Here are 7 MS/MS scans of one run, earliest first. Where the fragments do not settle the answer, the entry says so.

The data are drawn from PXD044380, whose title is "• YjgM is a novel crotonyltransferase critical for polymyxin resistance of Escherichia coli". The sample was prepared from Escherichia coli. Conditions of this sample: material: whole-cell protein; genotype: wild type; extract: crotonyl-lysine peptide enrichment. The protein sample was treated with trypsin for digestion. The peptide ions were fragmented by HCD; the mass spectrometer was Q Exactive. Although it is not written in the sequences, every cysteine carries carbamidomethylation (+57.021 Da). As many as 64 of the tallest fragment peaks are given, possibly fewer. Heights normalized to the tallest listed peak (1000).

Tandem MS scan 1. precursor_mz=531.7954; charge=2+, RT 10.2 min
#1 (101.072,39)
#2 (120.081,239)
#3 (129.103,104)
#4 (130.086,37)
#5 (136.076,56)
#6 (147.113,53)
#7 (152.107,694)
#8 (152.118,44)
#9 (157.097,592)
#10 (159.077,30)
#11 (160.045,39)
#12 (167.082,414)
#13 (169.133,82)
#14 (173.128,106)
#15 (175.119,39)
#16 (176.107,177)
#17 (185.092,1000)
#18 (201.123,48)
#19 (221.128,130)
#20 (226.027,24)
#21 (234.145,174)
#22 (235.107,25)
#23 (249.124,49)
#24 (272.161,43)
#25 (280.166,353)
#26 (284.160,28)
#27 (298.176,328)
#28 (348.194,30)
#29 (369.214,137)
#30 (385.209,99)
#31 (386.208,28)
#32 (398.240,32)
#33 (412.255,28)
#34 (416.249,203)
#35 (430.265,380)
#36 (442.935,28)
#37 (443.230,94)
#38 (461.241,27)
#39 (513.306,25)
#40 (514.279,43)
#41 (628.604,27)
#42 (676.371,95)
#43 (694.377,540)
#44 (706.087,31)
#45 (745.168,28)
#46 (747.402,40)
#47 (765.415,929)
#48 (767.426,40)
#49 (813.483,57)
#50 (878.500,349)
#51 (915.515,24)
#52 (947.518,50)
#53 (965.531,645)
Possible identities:
* PSIAYTK(cr)SK (confidence 90%)
Molecular formula: C49H79N11O15 | Calculated monoisotopic mass: 1061.5757 Da | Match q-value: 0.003 | Protein match: Outer membrane porin F (ompF, P02931) | Precursor neutral mass: 1061.576 Da
What each peak is: 129.103 y1-H2O; 130.086 y1-NH3; 136.076 Y immonium; 147.113 y1; 157.097 a2; 167.082 b2-H2O; 173.128 int. SI-CO; 185.092 b2; 201.123 int. SI; 234.145 y2; 235.107 int. AY; 272.161 int. SIA; 280.166 b3-H2O; 284.160 int. K(cr)S; 298.176 b3; 348.194 int. IAY; 369.214 b4; 385.209 int. TK(cr)S; 412.255 y3-H2O; 430.265 y3; 443.230 int. YTK(cr)-H2O; 461.241 int. YTK(cr); 513.306 y4-H2O; 676.371 y5-H2O; 694.377 y5; 747.402 y6-H2O; 765.415 y6; 878.500 y7; 947.518 y8-H2O; 965.531 y8

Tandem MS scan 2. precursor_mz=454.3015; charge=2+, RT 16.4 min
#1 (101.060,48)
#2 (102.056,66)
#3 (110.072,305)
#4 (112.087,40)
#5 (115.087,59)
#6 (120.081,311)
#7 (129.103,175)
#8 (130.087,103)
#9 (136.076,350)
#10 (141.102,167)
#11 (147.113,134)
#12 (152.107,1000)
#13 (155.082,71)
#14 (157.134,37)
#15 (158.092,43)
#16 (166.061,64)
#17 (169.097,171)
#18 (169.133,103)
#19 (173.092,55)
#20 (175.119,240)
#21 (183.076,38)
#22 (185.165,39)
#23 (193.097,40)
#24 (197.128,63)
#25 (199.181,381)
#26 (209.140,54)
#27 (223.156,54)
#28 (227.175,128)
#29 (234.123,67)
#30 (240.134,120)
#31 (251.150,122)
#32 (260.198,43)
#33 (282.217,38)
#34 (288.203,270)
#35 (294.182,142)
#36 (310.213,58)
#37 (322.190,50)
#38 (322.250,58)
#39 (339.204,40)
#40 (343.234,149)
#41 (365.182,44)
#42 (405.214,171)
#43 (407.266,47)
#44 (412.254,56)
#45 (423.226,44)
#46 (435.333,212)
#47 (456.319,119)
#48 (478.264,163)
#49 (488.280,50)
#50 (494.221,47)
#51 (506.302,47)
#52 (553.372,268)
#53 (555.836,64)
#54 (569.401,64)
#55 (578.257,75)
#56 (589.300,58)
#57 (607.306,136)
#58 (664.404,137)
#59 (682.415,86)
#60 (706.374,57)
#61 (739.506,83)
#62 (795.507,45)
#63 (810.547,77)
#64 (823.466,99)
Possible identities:
* PAAVLLK(cr)K (confidence 90%)
Molecular formula: C44H78N10O10 | Calculated monoisotopic mass: 906.5902 Da | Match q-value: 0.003 | Protein match: Large ribosomal subunit protein uL11 (rplK, P0A7J9) | Precursor neutral mass: 906.588 Da
What each peak is: 129.103 y1-H2O; 130.087 y1-NH3; 141.102 a2; 147.113 y1; 169.097 b2; 240.134 b3; 339.204 b4; 343.234 y2; 456.319 y3; 569.401 y4; 739.506 y6; 810.547 y7

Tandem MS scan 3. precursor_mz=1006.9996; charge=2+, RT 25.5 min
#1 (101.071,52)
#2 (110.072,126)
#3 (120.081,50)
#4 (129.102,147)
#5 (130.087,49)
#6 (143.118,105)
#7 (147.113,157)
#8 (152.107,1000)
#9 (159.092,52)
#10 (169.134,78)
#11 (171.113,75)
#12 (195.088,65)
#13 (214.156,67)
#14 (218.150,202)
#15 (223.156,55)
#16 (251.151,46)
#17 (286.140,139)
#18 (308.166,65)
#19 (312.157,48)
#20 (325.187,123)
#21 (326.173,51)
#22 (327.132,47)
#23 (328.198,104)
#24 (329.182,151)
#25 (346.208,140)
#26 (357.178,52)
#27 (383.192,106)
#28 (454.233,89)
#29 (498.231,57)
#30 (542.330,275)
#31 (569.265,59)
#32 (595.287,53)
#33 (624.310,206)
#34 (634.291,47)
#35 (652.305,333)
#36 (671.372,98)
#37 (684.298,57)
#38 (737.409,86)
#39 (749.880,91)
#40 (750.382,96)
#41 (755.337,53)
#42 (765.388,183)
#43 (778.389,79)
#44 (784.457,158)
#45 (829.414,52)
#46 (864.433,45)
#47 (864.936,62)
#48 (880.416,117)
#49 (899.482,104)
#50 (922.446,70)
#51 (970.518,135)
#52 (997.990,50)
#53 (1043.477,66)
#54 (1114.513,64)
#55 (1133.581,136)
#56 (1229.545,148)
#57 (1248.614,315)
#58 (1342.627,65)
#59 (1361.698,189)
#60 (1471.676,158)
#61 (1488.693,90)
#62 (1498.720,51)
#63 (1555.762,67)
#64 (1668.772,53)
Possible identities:
* GIDATGHIDYADLEK(cr)QAK (confidence 90%)
Molecular formula: C88H137N23O31 | Calculated monoisotopic mass: 2011.9851 Da | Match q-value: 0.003 | Protein match: Serine hydroxymethyltransferase (glyA, Q8XA55) | Precursor neutral mass: 2011.985 Da
What each peak is: 101.071 Q immonium; 110.072 H immonium; 129.102 y1-H2O; 130.087 y1-NH3; 143.118 a2; 147.113 y1; 171.113 b2; 195.088 int. GH; 218.150 y2; 223.156 int. HI-CO; 251.151 int. HI; 286.140 b3; 325.187 int. K(cr)Q; 326.173 int. EK(cr); 328.198 y3-H2O; 329.182 y3-NH3; 346.208 y3; 357.178 b4; 454.233 int. EK(cr)Q; 542.330 y4; 624.310 a7; 634.291 b7-H2O; 652.305 b7; 671.372 y5; 749.880 y12++; 750.382 y12++ isotope; 765.388 b8; 778.389 y13++; 784.457 y6; 864.433 y15++; 864.936 y15++ isotope; 880.416 b9; 899.482 y7; 970.518 y8; 997.990 precursor-H2O++; 1043.477 b10; 1114.513 b11; 1133.581 y9; 1229.545 b12; 1248.614 y10; 1342.627 b13; 1361.698 y11; 1471.676 b14; 1555.762 y13

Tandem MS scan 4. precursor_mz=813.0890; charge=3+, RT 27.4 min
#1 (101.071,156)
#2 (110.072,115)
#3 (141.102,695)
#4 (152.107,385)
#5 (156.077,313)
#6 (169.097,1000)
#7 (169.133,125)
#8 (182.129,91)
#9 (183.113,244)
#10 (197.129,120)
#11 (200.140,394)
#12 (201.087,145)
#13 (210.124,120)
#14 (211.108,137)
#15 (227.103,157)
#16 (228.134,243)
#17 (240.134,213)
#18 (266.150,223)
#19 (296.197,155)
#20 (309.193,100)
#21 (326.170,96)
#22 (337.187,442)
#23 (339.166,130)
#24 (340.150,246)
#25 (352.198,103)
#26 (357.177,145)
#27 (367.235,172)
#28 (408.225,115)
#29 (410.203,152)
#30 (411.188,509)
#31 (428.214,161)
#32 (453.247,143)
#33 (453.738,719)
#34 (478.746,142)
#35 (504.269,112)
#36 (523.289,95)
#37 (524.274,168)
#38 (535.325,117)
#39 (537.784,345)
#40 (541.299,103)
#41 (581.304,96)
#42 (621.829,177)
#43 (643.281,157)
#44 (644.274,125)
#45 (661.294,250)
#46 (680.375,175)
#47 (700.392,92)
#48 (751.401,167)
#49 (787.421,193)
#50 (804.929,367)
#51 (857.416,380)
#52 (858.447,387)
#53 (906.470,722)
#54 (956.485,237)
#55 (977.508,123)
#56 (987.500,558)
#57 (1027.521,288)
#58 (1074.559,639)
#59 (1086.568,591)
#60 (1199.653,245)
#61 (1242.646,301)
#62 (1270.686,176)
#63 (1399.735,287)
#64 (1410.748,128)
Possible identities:
* FGQGEAAPVVAPAPAPAPEVQTK(cr)H (confidence 90%)
Molecular formula: C111H169N29O33 | Calculated monoisotopic mass: 2436.2438 Da | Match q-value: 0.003 | Protein match: Outer membrane protein A (ompA, P0A911) | Precursor neutral mass: 2436.245 Da
What each peak is: 101.071 Q immonium; 110.072 H immonium; 156.077 y1; 240.134 int. AAP; 266.150 int. PAP; 296.197 int. PVV; 326.170 int. PEV; 337.187 int. APAP; 339.166 int. EVQ-H2O; 352.198 y2; 357.177 int. EVQ; 367.235 int. APVV; 453.247 y3; 453.738 y7++; 535.325 int. PVVAPA; 537.784 y9++; 581.304 y4; 621.829 y11++; 643.281 b7-H2O; 644.274 b7-NH3; 661.294 b7; 680.375 y5; 751.401 int. PEVQTK(cr); 857.416 b9; 906.470 y7; 956.485 b10; 977.508 y8; 1027.521 b11; 1074.559 y9; 1242.646 y11; 1410.748 y13

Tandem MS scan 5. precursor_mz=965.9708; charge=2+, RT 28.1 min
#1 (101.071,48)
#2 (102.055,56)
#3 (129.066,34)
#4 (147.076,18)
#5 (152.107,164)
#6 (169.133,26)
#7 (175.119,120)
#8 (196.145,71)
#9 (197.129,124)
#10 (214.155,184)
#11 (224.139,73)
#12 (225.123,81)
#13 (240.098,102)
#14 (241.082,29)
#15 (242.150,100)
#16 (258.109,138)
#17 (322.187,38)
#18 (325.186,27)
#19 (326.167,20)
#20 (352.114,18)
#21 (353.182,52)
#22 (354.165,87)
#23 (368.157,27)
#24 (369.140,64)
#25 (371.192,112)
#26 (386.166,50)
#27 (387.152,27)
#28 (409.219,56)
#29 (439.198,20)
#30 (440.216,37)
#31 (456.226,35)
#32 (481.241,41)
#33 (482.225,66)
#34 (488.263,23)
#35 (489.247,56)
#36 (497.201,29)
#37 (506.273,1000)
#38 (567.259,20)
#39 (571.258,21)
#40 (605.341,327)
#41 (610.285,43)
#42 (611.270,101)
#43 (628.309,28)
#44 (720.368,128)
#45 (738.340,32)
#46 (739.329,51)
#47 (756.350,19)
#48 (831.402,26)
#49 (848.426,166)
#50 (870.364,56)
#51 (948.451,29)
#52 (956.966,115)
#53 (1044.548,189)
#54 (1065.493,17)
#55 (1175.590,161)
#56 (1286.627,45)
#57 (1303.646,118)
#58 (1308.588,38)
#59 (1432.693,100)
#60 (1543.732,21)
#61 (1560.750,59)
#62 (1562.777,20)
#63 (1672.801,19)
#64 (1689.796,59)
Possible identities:
* QLEQEQMK(cr)QDVPSFR (confidence 90%)
Molecular formula: C83H131N23O28S | Calculated monoisotopic mass: 1929.9255 Da | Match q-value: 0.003 | Protein match: Large ribosomal subunit protein bL19 (rplS, P0A7K8) | Precursor neutral mass: 1929.927 Da
What each peak is: 101.071 a1; 102.055 E immonium; 169.133 int. VP-CO; 175.119 y1; 197.129 int. VP; 214.155 a2; 224.139 b2-H2O; 225.123 b2-NH3; 240.098 int. EQ-H2O; 242.150 b2; 258.109 int. EQ; 322.187 y2; 325.186 int. K(cr)Q; 353.182 b3-H2O; 354.165 b3-NH3; 368.157 int. QEQ-H2O; 369.140 int. EQE-H2O; 371.192 b3; 386.166 int. QEQ; 387.152 int. EQE; 409.219 y3; 440.216 int. K(cr)QD; 456.226 int. QMK(cr); 481.241 b4-H2O; 482.225 b4-NH3; 488.263 y4-H2O; 489.247 y4-NH3; 506.273 y4; 571.258 int. MK(cr)QD; 605.341 y5; 610.285 b5-H2O; 611.270 b5-NH3; 720.368 y6; 738.340 b6-H2O; 739.329 b6-NH3; 756.350 b6; 831.402 y7-NH3; 848.426 y7; 870.364 b7-NH3; 956.966 precursor-H2O++; 1044.548 y8; 1175.590 y9; 1286.627 y10-NH3; 1303.646 y10; 1308.588 b10-H2O; 1432.693 y11; 1543.732 y12-NH3; 1560.750 y12; 1689.796 y13

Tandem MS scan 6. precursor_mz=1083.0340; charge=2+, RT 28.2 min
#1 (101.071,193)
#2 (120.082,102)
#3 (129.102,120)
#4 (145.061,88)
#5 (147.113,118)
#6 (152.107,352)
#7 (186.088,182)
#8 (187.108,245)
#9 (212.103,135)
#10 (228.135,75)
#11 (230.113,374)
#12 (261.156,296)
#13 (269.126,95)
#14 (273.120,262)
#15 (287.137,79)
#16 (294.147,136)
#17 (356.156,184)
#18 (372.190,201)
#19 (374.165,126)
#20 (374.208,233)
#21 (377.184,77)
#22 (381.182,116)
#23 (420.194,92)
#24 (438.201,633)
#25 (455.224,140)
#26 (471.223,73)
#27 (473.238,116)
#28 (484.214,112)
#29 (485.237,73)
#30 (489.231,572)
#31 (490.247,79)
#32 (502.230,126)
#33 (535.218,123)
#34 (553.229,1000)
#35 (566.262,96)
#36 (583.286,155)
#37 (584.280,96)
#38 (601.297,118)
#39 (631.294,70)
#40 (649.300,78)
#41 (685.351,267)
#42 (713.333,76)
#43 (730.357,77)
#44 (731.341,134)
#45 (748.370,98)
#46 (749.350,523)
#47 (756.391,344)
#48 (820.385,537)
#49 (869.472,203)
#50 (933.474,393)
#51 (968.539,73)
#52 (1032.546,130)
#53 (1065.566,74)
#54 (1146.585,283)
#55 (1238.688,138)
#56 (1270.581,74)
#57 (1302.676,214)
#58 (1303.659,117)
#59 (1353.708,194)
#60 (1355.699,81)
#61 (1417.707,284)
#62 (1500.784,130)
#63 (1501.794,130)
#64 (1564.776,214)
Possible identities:
* VSGQTQFN(deam)GVNVLAK(cr)DGSM(ox)K (confidence 90%)
Molecular formula: C92H149N25O33S | Calculated monoisotopic mass: 2164.0470 Da | Protein match: Flagellin (AU473_20745, A0AAN1AK28) | Precursor neutral mass: 2164.053 Da
What each peak is: 101.071 Q immonium; 120.082 F immonium; 129.102 y1-H2O; 145.061 int. SG; 147.113 y1; 186.088 int. GQ; 187.108 b2; 212.103 int. QT-H2O; 230.113 int. QT; 269.126 int. GQT-H2O; 273.120 int. SGQ; 287.137 int. GQT; 294.147 y2; 372.190 b4; 374.165 int. SGQT; 374.208 y4-CH4SO; 377.184 int. TQF; 381.182 y3; 420.194 y4-H2O; 438.201 y4; 455.224 b5-H2O; 473.238 b5; 489.231 y5-CH4SO; 535.218 y5-H2O; 553.229 y5; 583.286 b6-H2O; 601.297 b6; 685.351 y6-CH4SO; 730.357 b7-H2O; 731.341 b7-NH3; 748.370 b7; 749.350 y6; 756.391 y7-CH4SO; 820.385 y7; 869.472 y8-CH4SO; 933.474 y8; 968.539 y9-CH4SO; 1032.546 y9; 1146.585 y10; 1302.676 y12; 1353.708 y13-CH4SO; 1417.707 y13; 1500.784 y14-CH4SO; 1501.794 y14-CH4SO isotope; 1564.776 y14

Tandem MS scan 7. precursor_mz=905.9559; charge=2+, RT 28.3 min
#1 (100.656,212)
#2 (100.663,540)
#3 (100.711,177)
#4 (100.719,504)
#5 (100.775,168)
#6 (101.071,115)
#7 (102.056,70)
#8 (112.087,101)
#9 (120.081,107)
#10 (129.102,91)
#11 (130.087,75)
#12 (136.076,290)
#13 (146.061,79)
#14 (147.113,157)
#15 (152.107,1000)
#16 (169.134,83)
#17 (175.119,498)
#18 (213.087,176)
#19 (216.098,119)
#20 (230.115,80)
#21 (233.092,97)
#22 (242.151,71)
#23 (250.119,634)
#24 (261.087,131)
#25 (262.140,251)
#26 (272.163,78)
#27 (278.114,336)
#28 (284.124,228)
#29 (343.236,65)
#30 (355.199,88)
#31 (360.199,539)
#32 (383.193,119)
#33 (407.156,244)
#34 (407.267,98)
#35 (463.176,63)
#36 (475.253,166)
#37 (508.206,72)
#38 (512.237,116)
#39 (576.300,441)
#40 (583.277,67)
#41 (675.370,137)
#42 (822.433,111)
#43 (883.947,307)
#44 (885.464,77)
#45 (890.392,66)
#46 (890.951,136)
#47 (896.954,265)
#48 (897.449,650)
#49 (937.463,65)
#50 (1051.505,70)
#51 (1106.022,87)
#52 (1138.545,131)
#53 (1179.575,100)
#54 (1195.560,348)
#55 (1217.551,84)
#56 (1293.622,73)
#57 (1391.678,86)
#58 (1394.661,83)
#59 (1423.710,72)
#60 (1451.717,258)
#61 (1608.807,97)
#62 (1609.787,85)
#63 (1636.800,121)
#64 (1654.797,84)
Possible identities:
* K(cr)PLWCGDTGPEVVQR at M+1 (confidence 25%)
* TAEEREELRNHLADK (confidence 5%)
* none of these (confidence 70%)
Different peptides fit this precursor.
Precursor neutral mass: 1809.897 Da (M+1 peak)
What each peak is under the best match: 101.071 Q immonium; 102.056 E immonium; 112.087 R-NH3 immonium; 169.134 a1; 175.119 y1; 407.267 b3; 885.464 y8; 896.954 precursor-NH3++; 897.449 precursor-NH3++ isotope; 1217.551 y11